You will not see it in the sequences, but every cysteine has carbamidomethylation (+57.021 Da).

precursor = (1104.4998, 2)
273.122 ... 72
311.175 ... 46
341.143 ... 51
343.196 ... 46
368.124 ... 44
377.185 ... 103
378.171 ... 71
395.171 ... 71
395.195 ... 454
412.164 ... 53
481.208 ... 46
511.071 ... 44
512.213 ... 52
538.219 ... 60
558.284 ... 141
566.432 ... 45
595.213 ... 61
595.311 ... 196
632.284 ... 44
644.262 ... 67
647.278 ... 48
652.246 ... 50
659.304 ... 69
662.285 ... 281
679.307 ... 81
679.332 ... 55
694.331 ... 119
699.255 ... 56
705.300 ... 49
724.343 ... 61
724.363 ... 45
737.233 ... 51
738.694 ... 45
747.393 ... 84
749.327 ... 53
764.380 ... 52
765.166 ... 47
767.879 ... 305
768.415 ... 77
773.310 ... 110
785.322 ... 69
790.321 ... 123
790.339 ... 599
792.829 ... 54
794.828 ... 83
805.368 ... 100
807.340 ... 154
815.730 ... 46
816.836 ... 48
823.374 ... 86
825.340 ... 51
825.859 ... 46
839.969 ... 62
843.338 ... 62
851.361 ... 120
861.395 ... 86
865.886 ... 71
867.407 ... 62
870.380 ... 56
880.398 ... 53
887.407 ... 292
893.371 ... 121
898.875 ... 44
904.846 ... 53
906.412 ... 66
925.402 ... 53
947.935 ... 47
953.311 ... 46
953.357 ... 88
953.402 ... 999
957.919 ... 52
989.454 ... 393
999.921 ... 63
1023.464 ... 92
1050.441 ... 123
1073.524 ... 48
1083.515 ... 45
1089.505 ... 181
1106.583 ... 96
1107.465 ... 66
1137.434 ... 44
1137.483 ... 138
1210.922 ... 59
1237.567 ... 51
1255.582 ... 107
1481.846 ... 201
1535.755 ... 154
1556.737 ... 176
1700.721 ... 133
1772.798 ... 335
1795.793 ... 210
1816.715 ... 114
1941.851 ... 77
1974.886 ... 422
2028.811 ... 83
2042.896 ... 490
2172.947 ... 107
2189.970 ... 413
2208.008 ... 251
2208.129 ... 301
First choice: APDQSYQYPSPSYESIQTF
Est. probability: 99%
Modifications: none
Precursor mass error: +7.0 ppm
Bonds covered: 12 of 18
Residues the ladder does not order: A1-Y6, P11-S12
Annotation:
395.195: y3+
595.311: y5+
724.343: y6+
887.407: y7+
1255.582: y11+
662.285: b6+
790.339: b7+
953.402: b8+
1050.441: b9+
1137.483: b10+
1700.721: b15+
1941.851: b17+
2042.896: b18+
377.185: y3-H2O+
378.171: y3-NH3+
870.380: y7-NH3+
1237.567: y11-H2O+
481.208: b5-H2O+
644.262: b6-H2O+
773.310: b7-NH3+
1795.793: b16-H2O+
925.402: a8+
341.143: int(PDQ)
343.196: int(IQT)

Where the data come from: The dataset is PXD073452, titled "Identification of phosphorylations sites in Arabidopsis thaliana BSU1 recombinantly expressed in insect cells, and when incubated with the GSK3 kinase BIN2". Species sampled: Arabidopsis thaliana. The proteins were cleaved with chymotrypsin.